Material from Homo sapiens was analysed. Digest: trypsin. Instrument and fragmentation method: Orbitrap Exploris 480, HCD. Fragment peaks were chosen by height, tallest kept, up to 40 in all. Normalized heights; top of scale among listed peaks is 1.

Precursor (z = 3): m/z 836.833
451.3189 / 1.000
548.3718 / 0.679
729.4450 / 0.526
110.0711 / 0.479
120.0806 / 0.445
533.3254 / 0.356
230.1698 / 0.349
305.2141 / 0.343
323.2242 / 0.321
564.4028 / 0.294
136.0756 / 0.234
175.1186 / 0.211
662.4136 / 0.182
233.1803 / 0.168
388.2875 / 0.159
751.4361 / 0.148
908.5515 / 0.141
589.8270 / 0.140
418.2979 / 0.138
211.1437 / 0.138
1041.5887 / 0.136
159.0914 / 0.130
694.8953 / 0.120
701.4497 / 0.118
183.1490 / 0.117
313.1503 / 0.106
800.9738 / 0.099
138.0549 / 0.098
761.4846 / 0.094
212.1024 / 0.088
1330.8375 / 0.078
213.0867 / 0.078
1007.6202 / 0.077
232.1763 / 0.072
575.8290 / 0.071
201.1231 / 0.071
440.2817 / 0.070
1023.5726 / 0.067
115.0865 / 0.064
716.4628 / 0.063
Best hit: (+304.21)-IDPVPNTHPLLVFVNPK(+304.21)
Match confidence: 99%
Mods: a TMTpro tag on the N-terminus and a TMTpro tag on K17
Molecular formula: C106[13C]14H192N24[15N]4O29
Monoisotopic mass: 2507.4761 Da
Matched intensity: 71%
Cleavages seen: 12 of 16
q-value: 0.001
Protein: Diacylglycerol kinase alpha (DGKA, P23743)
Order taken from the database: P3-V4, P5-T7, P9-L10
Peaks accounted for:
y1 451.3189
y2 548.3718
y3 662.4136
y4 761.4846
y5 908.5515
y6 1007.6202
y9 1330.8375
b1 418.2979
b2 533.3254
b4 729.4450
b7 1041.5887
b8^2+ 589.8270
b10^2+ 694.8953
b11^2+ 751.4361
b12^2+ 800.9738
b7-H2O 1023.5726
a4 701.4497
int. PL-CO 183.1490
int. PL 211.1437
int. PN 212.1024
int. DP 213.0867
int. PNT 313.1503
imm. H 110.0711
imm. F 120.0806
tag ion 305.2141